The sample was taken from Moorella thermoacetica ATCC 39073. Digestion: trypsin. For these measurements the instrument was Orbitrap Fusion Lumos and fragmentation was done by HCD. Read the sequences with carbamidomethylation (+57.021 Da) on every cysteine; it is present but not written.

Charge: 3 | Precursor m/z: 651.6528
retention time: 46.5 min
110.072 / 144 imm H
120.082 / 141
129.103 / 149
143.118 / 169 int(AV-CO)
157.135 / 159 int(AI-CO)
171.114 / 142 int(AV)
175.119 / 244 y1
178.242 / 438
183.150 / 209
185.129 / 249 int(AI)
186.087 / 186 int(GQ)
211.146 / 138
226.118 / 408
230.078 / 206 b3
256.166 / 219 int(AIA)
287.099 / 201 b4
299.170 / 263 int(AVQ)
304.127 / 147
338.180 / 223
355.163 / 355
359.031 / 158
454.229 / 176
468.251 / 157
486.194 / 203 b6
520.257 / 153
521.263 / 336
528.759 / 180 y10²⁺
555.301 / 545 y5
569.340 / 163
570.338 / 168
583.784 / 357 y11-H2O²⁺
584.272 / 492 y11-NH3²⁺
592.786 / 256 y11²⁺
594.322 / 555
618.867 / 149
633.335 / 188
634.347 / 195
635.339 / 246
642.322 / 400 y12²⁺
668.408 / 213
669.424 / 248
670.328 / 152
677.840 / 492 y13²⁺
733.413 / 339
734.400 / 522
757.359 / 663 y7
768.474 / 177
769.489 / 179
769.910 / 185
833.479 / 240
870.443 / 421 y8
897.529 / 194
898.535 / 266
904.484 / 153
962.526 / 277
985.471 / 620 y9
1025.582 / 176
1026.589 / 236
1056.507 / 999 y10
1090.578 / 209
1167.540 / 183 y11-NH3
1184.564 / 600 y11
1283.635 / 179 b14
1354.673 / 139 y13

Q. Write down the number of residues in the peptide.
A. 20 residues long.

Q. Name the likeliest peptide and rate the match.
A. DGGGQAIAVQADISDHTAAR (0.99)